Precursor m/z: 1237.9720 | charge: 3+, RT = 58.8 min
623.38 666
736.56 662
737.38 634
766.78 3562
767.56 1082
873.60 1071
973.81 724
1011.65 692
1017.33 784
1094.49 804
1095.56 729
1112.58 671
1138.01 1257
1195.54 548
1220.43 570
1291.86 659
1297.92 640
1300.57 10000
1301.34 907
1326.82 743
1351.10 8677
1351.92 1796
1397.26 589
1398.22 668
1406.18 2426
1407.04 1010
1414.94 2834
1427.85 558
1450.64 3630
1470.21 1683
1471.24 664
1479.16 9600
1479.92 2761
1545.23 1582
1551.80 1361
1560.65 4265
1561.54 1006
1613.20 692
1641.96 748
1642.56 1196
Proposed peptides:
  VTVEYYGAQTPLN(deam)QLSSIN(deam)VPEARMLVITPYDK (35%)
  VTVEYYGAQTPLN(deam)Q(deam)LSSINVPEARMLVITPYDK (30%)
  VTVEYYGAQTPLN(deam)QLSSINVPEARMLVITPYDK via the M+1 peak (10%)
  anything else (25%)
Assigned peaks under the best match: {"1300.57": "y23 2+", "1479.16": "y27 2+", "1351.10": "y24 2+", "1560.65": "y28 2+", "1450.64": "y26 2+", "766.78": "y13 2+", "1414.94": "y25 2+", "1406.18": "y25-H2O 2+", "1470.21": "y27-H2O 2+", "1545.23": "b28 2+", "1551.80": "y28-H2O 2+", "1138.01": "y20 2+", "1642.56": "y29 2+", "1094.49": "b10-H2O", "1017.33": "y18 2+", "1011.65": "b9", "1112.58": "b10", "623.38": "y5", "736.56": "y6", "1291.86": "y23-H2O 2+", "1195.54": "y21 2+"}

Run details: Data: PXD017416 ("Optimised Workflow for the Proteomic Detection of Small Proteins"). The sample is from Bacillus subtilis subsp. subtilis str. 168. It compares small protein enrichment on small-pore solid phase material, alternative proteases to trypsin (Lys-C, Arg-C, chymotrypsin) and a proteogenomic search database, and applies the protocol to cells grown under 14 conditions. Sample details: strain: 168 trp+; material: cells (intracellular proteins); extract: Lys-C digest; method: LTQ Orbitrap Elite, CID. Cleavage enzyme: trypsin. Peptide fragmentation: CID. MS2 resolution: low (0.5 m/z tolerance).